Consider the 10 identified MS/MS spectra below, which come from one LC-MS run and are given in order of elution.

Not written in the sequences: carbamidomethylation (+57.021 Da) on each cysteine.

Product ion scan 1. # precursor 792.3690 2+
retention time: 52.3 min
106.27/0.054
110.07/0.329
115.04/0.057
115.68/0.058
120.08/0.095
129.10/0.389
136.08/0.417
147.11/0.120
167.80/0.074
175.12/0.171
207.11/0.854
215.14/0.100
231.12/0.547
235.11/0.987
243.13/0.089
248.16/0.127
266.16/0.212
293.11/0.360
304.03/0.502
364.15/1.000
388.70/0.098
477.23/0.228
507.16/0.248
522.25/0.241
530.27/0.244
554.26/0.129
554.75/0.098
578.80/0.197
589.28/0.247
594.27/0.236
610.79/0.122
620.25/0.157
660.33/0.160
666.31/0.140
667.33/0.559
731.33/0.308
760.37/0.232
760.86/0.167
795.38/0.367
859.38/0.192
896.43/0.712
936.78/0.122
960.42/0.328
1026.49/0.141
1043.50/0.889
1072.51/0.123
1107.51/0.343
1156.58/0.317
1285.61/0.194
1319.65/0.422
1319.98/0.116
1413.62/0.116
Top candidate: AYEIFTQHNASM(+15.99)R
Assignment confidence: near certain
Order not shown by the fragments: A1-Y2, N9-M12
Ion assignments: 110.07 -> Imm-H | 120.08 -> Imm-F | 136.08 -> Imm-Y | 175.12 -> y1 | 207.11 -> a2 | 235.11 -> b2 | 364.15 -> b3 | 477.23 -> b4 | 522.25 -> y9-CH4SO^2 | 530.27 -> y5-CH4SO | 554.26 -> y9^2 | 578.80 -> y10-CH4SO^2 | 594.27 -> y5 | 610.79 -> y10^2 | 666.31 -> y11-H2O^2 | 667.33 -> y6-CH4SO | 731.33 -> y6 | 760.37 -> precursor-CH4SO^2 | 795.38 -> y7-CH4SO | 859.38 -> y7 | 960.42 -> y8 | 1043.50 -> y9-CH4SO | 1107.51 -> y9 | 1156.58 -> y10-CH4SO

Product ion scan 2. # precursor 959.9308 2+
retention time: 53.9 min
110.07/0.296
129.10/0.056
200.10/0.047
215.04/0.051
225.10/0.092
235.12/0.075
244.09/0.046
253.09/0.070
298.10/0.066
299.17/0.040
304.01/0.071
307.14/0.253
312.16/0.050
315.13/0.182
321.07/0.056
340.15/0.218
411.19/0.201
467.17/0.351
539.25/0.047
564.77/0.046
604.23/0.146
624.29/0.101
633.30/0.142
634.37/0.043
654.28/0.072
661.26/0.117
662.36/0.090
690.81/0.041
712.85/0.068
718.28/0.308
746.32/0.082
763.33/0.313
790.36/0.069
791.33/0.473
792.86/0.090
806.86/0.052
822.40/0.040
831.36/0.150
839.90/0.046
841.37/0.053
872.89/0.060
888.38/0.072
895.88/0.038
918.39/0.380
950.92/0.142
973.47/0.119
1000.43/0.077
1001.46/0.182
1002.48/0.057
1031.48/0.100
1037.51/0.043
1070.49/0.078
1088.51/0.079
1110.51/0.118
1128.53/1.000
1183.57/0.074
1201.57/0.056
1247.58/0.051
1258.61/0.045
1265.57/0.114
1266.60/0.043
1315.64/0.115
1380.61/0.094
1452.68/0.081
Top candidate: (-17.03)-QEVAQDHPISLGGHCCK
Assignment confidence: near certain
Order not shown by the fragments: Q1-E2, C16-K17
Ion assignments: 110.07 -> Imm-H | 129.10 -> y1-H2O | 200.10 -> AQ internal | 225.10 -> DH-CO internal | 235.12 -> HP internal | 244.09 -> QD internal | 253.09 -> DH internal | 299.17 -> VAQ internal | 307.14 -> y2 | 312.16 -> a3 | 315.13 -> AQD internal | 321.07 -> CC internal | 340.15 -> b3 | 411.19 -> b4 | 467.17 -> y3 | 539.25 -> b5 | 564.77 -> y10^2 | 604.23 -> y4 | 624.29 -> y11-H2O^2 | 633.30 -> y11^2 | 654.28 -> b6 | 661.26 -> y5 | 690.81 -> y12^2 | 718.28 -> y6 | 746.32 -> y13-NH3^2 | 763.33 -> a7 | 790.36 -> y14^2 | 791.33 -> b7 | 806.86 -> b15^2 | 831.36 -> y7 | 839.90 -> y15^2 | 888.38 -> b8 | 918.39 -> y8 | 950.92 -> precursor-H2O^2 | 1001.46 -> b9 | 1031.48 -> y9 | 1070.49 -> b10-H2O | 1088.51 -> b10 | 1110.51 -> y10-H2O | 1128.53 -> y10 | 1183.57 -> b11-H2O | 1201.57 -> b11 | 1247.58 -> y11-H2O | 1258.61 -> b12 | 1265.57 -> y11 | 1315.64 -> b13 | 1380.61 -> y12 | 1452.68 -> b14

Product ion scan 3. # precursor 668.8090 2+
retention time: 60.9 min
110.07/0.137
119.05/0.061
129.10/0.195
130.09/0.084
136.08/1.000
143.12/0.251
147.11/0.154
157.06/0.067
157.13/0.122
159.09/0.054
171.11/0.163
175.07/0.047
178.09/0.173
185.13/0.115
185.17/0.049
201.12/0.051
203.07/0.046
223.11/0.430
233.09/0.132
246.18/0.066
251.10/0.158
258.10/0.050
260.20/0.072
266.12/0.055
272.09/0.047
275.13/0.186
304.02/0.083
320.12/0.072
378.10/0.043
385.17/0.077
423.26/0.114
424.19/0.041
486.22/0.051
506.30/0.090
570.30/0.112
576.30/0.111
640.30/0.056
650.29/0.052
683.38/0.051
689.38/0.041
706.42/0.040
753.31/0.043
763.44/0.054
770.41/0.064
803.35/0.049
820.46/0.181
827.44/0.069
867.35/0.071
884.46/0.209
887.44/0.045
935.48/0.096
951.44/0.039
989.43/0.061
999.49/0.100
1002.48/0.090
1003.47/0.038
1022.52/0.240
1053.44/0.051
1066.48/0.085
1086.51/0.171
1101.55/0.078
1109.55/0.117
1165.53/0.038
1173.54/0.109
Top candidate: YSSDGGSIM(+15.99)YLK
Assignment confidence: near certain
Order not shown by the fragments: none
Ion assignments: 129.10 -> y1-H2O | 130.09 -> y1-NH3 | 136.08 -> Imm-Y | 147.11 -> y1 | 157.06 -> SS-H2O internal | 175.07 -> SS internal | 201.12 -> SI internal | 203.07 -> SD internal | 223.11 -> a2 | 233.09 -> b2-H2O | 251.10 -> b2 | 260.20 -> y2 | 320.12 -> b3-H2O | 423.26 -> y3 | 424.19 -> IM(+15.99)Y internal | 506.30 -> y4-CH4SO | 570.30 -> y4 | 683.38 -> y5 | 706.42 -> y6-CH4SO | 770.41 -> y6 | 820.46 -> y8-CH4SO | 827.44 -> y7 | 884.46 -> y8 | 935.48 -> y9-CH4SO | 999.49 -> y9 | 1022.52 -> y10-CH4SO | 1086.51 -> y10 | 1109.55 -> y11-CH4SO | 1173.54 -> y11

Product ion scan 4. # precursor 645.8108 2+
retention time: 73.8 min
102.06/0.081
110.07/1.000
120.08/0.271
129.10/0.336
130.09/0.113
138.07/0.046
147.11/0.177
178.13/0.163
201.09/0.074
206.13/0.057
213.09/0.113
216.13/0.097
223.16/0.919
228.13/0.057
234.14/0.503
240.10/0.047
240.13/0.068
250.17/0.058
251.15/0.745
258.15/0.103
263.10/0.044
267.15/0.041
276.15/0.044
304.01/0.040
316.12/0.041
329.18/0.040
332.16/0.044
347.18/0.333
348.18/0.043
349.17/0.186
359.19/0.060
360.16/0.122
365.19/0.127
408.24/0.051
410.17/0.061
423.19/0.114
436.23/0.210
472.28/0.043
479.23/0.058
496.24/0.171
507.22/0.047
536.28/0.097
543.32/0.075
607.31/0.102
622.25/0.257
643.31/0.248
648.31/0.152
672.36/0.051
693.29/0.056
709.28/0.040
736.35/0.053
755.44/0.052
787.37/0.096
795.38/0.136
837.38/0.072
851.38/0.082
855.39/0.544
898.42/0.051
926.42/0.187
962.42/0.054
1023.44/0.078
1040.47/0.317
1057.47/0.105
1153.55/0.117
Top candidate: HLNAPDFFDSK
Assignment confidence: near certain
Order not shown by the fragments: P5-D6
Ion assignments: 110.07 -> Imm-H | 120.08 -> Imm-F | 129.10 -> y1-H2O | 130.09 -> y1-NH3 | 147.11 -> y1 | 213.09 -> PD internal | 216.13 -> y2-H2O | 223.16 -> a2 | 228.13 -> LN internal | 234.14 -> y2 | 251.15 -> b2 | 263.10 -> DF internal | 347.18 -> b3-H2O | 349.17 -> y3 | 360.16 -> PDF internal | 365.19 -> b3 | 408.24 -> a4 | 410.17 -> DFF internal | 436.23 -> b4 | 496.24 -> y4 | 507.22 -> PDFF internal | 622.25 -> PDFFD internal | 643.31 -> y5 | 648.31 -> b6 | 709.28 -> PDFFDS internal | 795.38 -> b7 | 837.38 -> y7-H2O | 855.39 -> y7 | 926.42 -> y8 | 1023.44 -> y9-NH3 | 1040.47 -> y9 | 1057.47 -> b9 | 1153.55 -> y10

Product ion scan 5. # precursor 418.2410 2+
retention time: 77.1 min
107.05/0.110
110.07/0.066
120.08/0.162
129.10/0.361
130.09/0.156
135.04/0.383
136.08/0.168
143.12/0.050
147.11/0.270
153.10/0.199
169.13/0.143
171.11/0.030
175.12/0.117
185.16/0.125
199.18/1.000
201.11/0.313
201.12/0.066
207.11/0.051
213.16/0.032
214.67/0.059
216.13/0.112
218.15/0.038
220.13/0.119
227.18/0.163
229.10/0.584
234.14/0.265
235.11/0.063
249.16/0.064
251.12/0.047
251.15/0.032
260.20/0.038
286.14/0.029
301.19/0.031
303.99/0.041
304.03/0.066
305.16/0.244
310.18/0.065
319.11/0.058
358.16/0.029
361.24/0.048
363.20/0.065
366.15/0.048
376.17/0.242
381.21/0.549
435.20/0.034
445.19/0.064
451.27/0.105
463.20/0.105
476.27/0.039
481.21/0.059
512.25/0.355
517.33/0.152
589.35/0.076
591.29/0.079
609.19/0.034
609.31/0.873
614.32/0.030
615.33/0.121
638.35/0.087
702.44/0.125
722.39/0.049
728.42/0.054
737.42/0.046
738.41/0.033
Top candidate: ILPMFSK
Assignment confidence: near certain
Order not shown by the fragments: none
Ion assignments: 120.08 -> Imm-F | 129.10 -> y1-H2O | 130.09 -> y1-NH3 | 147.11 -> y1 | 199.18 -> a2 | 201.11 -> PM-CO internal | 207.11 -> FS-CO internal | 216.13 -> y2-H2O | 227.18 -> b2 | 229.10 -> PM internal | 234.14 -> y2 | 235.11 -> FS internal | 305.16 -> y5^2 | 363.20 -> y3-H2O | 366.15 -> MFS internal | 376.17 -> PMF internal | 381.21 -> y3 | 463.20 -> PMFS internal | 512.25 -> y4 | 591.29 -> y5-H2O | 609.31 -> y5 | 722.39 -> y6

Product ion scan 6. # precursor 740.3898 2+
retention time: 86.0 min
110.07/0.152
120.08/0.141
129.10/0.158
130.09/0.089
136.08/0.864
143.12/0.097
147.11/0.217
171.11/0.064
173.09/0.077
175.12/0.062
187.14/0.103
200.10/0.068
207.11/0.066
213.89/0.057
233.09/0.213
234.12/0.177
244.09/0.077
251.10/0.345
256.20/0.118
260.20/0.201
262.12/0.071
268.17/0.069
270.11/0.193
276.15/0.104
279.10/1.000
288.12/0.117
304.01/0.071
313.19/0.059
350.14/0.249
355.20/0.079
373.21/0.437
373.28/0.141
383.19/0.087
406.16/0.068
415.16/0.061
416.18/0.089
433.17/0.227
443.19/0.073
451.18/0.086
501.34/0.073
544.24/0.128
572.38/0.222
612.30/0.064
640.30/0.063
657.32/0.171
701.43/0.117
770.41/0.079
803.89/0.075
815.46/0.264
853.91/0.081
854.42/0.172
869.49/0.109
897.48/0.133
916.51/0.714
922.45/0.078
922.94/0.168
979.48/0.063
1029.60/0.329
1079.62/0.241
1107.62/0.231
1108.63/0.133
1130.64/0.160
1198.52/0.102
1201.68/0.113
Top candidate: YDATLTNEAQILK
Assignment confidence: near certain
Order not shown by the fragments: Y1-D2
Ion assignments: 129.10 -> y1-H2O | 130.09 -> y1-NH3 | 136.08 -> Imm-Y | 147.11 -> y1 | 173.09 -> AT internal | 200.10 -> AQ internal | 244.09 -> NE internal | 251.10 -> a2 | 260.20 -> y2 | 270.11 -> DAT-H2O internal | 279.10 -> b2 | 288.12 -> DAT internal | 313.19 -> AQI internal | 350.14 -> b3 | 373.28 -> y3 | 416.18 -> TNEA internal | 433.17 -> b4-H2O | 443.19 -> NEAQ internal | 451.18 -> b4 | 501.34 -> y4 | 572.38 -> y5 | 701.43 -> y6 | 815.46 -> y7 | 916.51 -> y8 | 1029.60 -> y9 | 1130.64 -> y10 | 1201.68 -> y11

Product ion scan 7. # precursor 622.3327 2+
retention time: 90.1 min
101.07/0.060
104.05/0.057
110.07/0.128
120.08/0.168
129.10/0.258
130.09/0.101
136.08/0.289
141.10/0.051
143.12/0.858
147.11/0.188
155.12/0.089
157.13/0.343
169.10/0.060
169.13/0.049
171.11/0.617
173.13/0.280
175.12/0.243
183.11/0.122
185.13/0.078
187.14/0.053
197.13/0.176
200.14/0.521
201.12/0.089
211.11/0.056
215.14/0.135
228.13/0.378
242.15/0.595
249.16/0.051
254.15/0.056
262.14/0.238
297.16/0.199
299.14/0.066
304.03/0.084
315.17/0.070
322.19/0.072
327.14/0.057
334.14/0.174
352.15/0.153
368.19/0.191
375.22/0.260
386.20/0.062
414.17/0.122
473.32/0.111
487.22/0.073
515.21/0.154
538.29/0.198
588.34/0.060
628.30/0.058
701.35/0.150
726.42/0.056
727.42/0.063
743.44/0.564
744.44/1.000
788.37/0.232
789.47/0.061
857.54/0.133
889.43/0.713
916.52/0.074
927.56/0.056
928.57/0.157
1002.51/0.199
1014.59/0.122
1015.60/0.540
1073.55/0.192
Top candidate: GLAITSYYIDK
Assignment confidence: near certain
Order not shown by the fragments: G1-L2, T5-S6
Ion assignments: 129.10 -> y1-H2O | 130.09 -> y1-NH3 | 136.08 -> Imm-Y | 143.12 -> a2 | 147.11 -> y1 | 171.11 -> b2 | 242.15 -> b3 | 262.14 -> y2 | 334.14 -> TSY-H2O internal | 352.15 -> TSY internal | 375.22 -> y3 | 414.17 -> SYY internal | 515.21 -> TSYY internal | 538.29 -> y4 | 701.35 -> y5 | 889.43 -> y7 | 1002.51 -> y8 | 1073.55 -> y9
Likely also present: NLSAIPAISVTR, charge 2, m/z 621.36; its peaks: 175.12 -> y1 | 228.13 -> b2 | 315.17 -> b3 | 386.20 -> b4 | 743.44 -> y7 | 927.56 -> y9 | 1014.59 -> y10

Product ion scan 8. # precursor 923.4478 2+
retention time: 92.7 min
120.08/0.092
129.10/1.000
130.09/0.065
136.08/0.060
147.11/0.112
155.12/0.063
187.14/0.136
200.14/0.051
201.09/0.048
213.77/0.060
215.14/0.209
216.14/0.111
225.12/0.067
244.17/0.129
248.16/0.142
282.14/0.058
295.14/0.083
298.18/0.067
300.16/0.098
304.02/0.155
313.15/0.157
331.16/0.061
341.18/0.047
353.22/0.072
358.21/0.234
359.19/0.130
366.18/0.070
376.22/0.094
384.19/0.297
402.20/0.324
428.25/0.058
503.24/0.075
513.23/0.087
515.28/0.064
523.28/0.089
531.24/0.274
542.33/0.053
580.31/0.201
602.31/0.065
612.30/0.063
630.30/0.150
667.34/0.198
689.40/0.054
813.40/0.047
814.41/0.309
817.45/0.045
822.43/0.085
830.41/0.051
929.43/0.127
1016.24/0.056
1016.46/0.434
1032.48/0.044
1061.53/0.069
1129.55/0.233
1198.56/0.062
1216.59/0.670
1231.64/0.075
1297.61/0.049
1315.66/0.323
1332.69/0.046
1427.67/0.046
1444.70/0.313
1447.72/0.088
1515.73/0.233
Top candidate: DSKAEVSLSDFSGFQTK
Assignment confidence: near certain
Order not shown by the fragments: D1-S2
Ion assignments: 120.08 -> Imm-F | 129.10 -> y1-H2O | 130.09 -> y1-NH3 | 147.11 -> y1 | 200.14 -> KA internal | 201.09 -> AE internal | 216.14 -> SK internal | 248.16 -> y2 | 313.15 -> b3-H2O | 331.16 -> b3 | 358.21 -> y3-H2O | 359.19 -> y3-NH3 | 376.22 -> y3 | 384.19 -> b4-H2O | 402.20 -> b4 | 428.25 -> KAEV internal | 503.24 -> a5 | 513.23 -> b5-H2O | 523.28 -> y4 | 531.24 -> b5 | 580.31 -> y5 | 612.30 -> b6-H2O | 630.30 -> b6 | 667.34 -> y6 | 813.40 -> b8-NH3 | 814.41 -> y7 | 822.43 -> y15^2 | 830.41 -> b8 | 929.43 -> y8 | 1016.46 -> y9 | 1032.48 -> b10 | 1129.55 -> y10 | 1198.56 -> y11-H2O | 1216.59 -> y11 | 1315.66 -> y12 | 1427.67 -> y13-NH3 | 1444.70 -> y13 | 1515.73 -> y14
Likely also present: EIGVDTGGSNVQFAINPK, charge 2, m/z 923.47; its peaks: 244.17 -> y2 | 300.16 -> b3 | 542.33 -> y5 | 689.40 -> y6 | 817.45 -> y7 | 1231.64 -> y12 | 1332.69 -> y13 | 1447.72 -> y14

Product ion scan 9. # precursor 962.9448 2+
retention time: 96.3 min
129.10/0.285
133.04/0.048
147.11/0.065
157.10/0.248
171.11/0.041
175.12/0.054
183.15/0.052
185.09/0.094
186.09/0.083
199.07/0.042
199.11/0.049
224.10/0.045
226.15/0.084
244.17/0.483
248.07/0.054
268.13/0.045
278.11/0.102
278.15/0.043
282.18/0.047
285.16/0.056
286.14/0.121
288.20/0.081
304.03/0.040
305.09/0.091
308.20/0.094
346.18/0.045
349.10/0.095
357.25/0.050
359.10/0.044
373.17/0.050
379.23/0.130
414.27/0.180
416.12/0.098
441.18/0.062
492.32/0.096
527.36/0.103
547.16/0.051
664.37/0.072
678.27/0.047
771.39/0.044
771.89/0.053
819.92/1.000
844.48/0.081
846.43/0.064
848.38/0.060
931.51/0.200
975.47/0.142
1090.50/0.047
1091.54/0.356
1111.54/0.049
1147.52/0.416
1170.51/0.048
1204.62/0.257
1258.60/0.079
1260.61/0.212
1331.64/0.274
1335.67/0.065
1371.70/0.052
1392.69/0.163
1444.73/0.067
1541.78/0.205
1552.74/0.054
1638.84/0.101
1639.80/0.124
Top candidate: GVESCGMLCSSTELGLPK
Assignment confidence: near certain
Order not shown by the fragments: G1-V2, S11-E13
Ion assignments: 129.10 -> a2 | 133.04 -> Imm-C(cam) | 147.11 -> y1 | 157.10 -> b2 | 226.15 -> y2-H2O | 244.17 -> y2 | 268.13 -> b3-H2O | 286.14 -> b3 | 305.09 -> SCG internal | 349.10 -> CGM internal | 357.25 -> y3 | 373.17 -> b4 | 414.27 -> y4 | 527.36 -> y5 | 844.48 -> y8 | 931.51 -> y9 | 1091.54 -> y10 | 1204.62 -> y11 | 1335.67 -> y12 | 1392.69 -> y13
Likely also present: SPTPPIAIGDESVNEELR, charge 2, m/z 962.49; its peaks: 175.12 -> y1 | 185.09 -> b2 | 288.20 -> y2 | 664.37 -> b7 | 846.43 -> y7 | 975.47 -> y8 | 1090.50 -> y9 | 1147.52 -> y10 | 1260.61 -> y11 | 1331.64 -> y12 | 1444.73 -> y13 | 1541.78 -> y14 | 1638.84 -> y15

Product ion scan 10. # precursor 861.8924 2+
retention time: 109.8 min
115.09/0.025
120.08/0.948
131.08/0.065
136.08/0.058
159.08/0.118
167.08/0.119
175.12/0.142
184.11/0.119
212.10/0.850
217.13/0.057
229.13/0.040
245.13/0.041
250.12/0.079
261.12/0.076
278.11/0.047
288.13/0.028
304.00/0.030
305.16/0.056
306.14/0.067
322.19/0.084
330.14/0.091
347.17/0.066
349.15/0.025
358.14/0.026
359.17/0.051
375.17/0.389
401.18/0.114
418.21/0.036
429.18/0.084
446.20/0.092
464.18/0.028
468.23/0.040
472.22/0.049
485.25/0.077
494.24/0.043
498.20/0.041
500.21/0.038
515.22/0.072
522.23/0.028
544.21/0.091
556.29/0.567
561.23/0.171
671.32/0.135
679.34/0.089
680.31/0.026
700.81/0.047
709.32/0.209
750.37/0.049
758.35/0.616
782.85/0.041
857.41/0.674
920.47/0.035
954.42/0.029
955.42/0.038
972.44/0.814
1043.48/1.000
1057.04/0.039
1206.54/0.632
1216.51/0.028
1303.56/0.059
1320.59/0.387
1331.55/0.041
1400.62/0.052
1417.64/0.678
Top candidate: SAFPNYADVSDAYFR
Assignment confidence: near certain
Order not shown by the fragments: S1-A2
Ion assignments: 120.08 -> Imm-F | 131.08 -> a2 | 136.08 -> Imm-Y | 159.08 -> b2 | 175.12 -> y1 | 184.11 -> PN-CO internal | 212.10 -> PN internal | 217.13 -> FP-CO internal | 245.13 -> FP internal | 250.12 -> NY-CO internal | 278.11 -> NY internal | 288.13 -> b3-H2O | 305.16 -> y2-NH3 | 306.14 -> b3 | 322.19 -> y2 | 349.15 -> NYA internal | 359.17 -> FPN internal | 375.17 -> PNY internal | 446.20 -> PNYA internal | 464.18 -> NYAD internal | 468.23 -> y3-NH3 | 485.25 -> y3 | 500.21 -> b5-NH3 | 522.23 -> FPNY internal | 556.29 -> y4 | 561.23 -> PNYAD internal | 671.32 -> y5 | 680.31 -> b6 | 700.81 -> y12-NH3^2 | 709.32 -> y12^2 | 758.35 -> y6 | 782.85 -> y13^2 | 857.41 -> y7 | 955.42 -> y8-NH3 | 972.44 -> y8 | 1043.48 -> y9 | 1206.54 -> y10 | 1303.56 -> y11-NH3 | 1320.59 -> y11 | 1400.62 -> y12-NH3 | 1417.64 -> y12

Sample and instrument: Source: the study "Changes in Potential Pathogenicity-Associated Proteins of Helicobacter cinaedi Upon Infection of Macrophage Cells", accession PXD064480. Source species: Helicobacter cinaedi CCUG 18818 = ATCC BAA-847. Experimental condition: strain: ATCC BAA-847. Proteins were proteolysed with trypsin. Run on Q Exactive HF.